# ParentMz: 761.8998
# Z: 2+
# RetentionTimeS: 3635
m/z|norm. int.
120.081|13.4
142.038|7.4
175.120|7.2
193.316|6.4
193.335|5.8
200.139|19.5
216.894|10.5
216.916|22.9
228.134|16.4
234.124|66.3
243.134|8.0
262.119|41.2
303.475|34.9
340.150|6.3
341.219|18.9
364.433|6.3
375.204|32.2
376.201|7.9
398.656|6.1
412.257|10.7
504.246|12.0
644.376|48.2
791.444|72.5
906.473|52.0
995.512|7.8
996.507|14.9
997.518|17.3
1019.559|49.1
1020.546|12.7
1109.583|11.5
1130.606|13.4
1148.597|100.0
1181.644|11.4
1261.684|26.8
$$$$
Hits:
1) NFIELDFPTVTAR	0.99
Mods: none | Calculated monoisotopic mass: 1521.7827 Da | Error: +1.5 ppm | Share of listed intensity explained: 66% | Backbone bonds with an ion: 7 of 12 | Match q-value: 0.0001 | Source protein: Leucine carboxyl methyltransferase 1 (BG:DS09217.4, M9NF32) | Measured neutral mass: 1521.785 Da
Matched peaks: 120.081 imm F, 175.120 y1, 234.124 a2, 243.134 IE internal, 262.119 b2, 375.204 b3, 504.246 b4, 644.376 y6, 791.444 y7, 906.473 y8, 1019.559 y9, 1148.597 y10, 1261.684 y11

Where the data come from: The sample derives from Drosophila melanogaster. Conditions of this sample: material: cultured cells; medium: Schneider's Drosophila medium; time: 48 h. Enzyme: trypsin. Fragmentation was carried out by HCD, with Q Exactive HF as the instrument.